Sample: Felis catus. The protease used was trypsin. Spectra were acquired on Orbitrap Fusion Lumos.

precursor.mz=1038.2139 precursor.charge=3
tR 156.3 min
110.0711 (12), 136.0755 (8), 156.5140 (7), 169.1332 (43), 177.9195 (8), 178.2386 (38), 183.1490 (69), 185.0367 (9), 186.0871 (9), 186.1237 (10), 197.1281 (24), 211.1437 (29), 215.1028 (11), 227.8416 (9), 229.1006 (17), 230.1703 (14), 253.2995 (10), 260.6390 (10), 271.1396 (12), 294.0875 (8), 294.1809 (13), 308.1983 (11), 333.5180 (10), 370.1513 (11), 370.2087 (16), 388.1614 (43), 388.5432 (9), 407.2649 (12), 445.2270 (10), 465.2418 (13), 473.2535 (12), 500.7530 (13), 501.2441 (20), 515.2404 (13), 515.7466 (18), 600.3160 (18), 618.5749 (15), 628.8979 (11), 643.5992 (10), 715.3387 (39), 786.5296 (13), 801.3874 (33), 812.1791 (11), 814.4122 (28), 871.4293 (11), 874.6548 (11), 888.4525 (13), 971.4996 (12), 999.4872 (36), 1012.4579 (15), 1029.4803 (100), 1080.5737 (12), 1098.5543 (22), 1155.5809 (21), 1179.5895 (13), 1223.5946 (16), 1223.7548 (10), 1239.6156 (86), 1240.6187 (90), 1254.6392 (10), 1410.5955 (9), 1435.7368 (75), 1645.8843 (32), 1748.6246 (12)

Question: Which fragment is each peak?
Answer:
801.3874  y7
1029.4803  y9 +PM
515.2404  y9²⁺
1239.6156  y11 +PL
1435.7368  y13 +PV
1645.8843  y15 +PI
388.1614  b3 +YSH
501.2441  b4 +L
600.3160  b5 +V
715.3387  b6 +D
814.4122  b7 +V
871.4293  b8 +G
999.4872  b9 +Q
1098.5543  b10 +V
1155.5809  b11 +G
1254.6392  b12 +V
1012.4579  y9-NH3
370.1513  b3-H2O
473.2535  a4
169.1332  int. VP-CO
183.1490  int. PI-CO
186.0871  int. GQ
197.1281  int. VP
211.1437  int. PI
215.1028  int. VD
229.1006  int. PM
271.1396  int. GVN
294.1809  int. PVP
308.1983  int. PIP
370.2087  int. VGVN
407.2649  int. VPIP
465.2418  int. HLVD
110.0711  immonium H
136.0755  immonium Y
1240.6187  y11 isotope

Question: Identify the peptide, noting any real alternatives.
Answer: {"YSHLVDVGQVGVNVPIPVPLPMFSFTGSR": "99%"}

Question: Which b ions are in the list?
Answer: b3, b4, b5, b6, b7, b8, b9, b10, b11 and b12.

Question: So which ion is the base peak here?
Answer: The identity of the m/z 1029.4803 peak is y9: the last 9 residues (PMFSFTGSR), charge 1+.